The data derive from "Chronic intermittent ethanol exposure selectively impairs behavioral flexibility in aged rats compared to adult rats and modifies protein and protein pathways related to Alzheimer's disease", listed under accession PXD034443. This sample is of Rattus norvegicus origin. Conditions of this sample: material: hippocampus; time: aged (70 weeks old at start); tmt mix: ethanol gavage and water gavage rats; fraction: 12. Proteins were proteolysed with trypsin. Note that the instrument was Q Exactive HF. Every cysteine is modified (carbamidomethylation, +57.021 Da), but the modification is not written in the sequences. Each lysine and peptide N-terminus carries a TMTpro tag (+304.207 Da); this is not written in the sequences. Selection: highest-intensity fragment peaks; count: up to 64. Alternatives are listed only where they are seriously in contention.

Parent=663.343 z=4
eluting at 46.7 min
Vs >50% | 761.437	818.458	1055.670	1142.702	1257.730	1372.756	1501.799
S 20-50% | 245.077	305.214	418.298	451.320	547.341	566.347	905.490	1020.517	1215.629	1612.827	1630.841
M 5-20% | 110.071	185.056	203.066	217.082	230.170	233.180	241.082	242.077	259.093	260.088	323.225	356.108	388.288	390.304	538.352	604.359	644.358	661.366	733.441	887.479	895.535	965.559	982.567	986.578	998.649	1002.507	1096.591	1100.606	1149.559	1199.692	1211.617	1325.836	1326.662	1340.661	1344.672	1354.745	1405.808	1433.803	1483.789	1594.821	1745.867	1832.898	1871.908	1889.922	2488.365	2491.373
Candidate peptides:
* IEDVGSDEEDDSGKDK [99%]
PTMs: only the fixed ones
Monoisotopic mass: 2649.3439 Da
Matched intensity: 75%
Bonds covered: 14 of 15
Residues whose order the peaks leave open: D3-V4
Ions assigned: 185.056 = internal-SD-H2O, 203.066 = internal-SD, 217.082 = internal-ED-CO, 241.082 = internal-EE-H2O, 242.077 = internal-GSD-H2O, 245.077 = internal-ED, 259.093 = internal-EE, 260.088 = internal-GSD, 305.214 = whole tag, 390.304 = a1, 418.298 = b1, 451.320 = y1, 547.341 = b2, 566.347 = y2, 644.358 = b3-H2O, 733.441 = a4, 761.437 = b4, 818.458 = b5, 887.479 = b6-H2O, 905.490 = b6, 998.649 = y3, 1002.507 = b7-H2O, 1020.517 = b7, 1055.670 = y4, 1142.702 = y5, 1149.559 = b8, 1257.730 = y6, 1354.745 = y7-H2O, 1372.756 = y7, 1483.789 = y8-H2O, 1501.799 = y8, 1612.827 = y9-H2O, 1630.841 = y9, 1745.867 = y10, 1832.898 = y11, 1871.908 = y12-H2O, 1889.922 = y12